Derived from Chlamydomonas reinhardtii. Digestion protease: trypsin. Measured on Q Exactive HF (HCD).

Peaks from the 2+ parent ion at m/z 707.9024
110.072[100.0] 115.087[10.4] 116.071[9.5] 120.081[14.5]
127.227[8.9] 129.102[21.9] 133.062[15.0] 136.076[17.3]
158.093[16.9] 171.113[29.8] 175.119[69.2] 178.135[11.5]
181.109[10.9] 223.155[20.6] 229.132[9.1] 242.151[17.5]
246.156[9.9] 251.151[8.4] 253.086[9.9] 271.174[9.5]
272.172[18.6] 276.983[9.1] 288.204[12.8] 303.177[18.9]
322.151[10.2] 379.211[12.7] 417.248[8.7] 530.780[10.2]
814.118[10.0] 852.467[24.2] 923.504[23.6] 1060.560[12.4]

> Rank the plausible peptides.
LGALHAGLHQELR
Confidence in the match: very strong, 99%
Other possibilities: none found

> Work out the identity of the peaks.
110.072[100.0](imm(H)) 115.087[10.4](?) 116.071[9.5](?) 120.081[14.5](?)
127.227[8.9](?) 129.102[21.9](?) 133.062[15.0](?) 136.076[17.3](?)
158.093[16.9](y1-NH3) 171.113[29.8](b2) 175.119[69.2](y1) 178.135[11.5](?)
181.109[10.9](?) 223.155[20.6](int(LH-CO)) 229.132[9.1](?) 242.151[17.5](b3)
246.156[9.9](?) 251.151[8.4](int(LH)) 253.086[9.9](?) 271.174[9.5](y2-NH3)
272.172[18.6](?) 276.983[9.1](?) 288.204[12.8](y2) 303.177[18.9](?)
322.151[10.2](?) 379.211[12.7](int(LHQ)) 417.248[8.7](y3) 530.780[10.2](y9++)
814.118[10.0](?) 852.467[24.2](y7) 923.504[23.6](y8) 1060.560[12.4](y9)

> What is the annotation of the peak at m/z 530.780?
m/z 530.780 is due to y9++, that is, the last 9 residues (HAGLHQELR), charge 2+.

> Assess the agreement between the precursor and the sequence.
The calculated m/z is 707.8993, so the error is +4.4 ppm.

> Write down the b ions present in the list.
b2 and b3.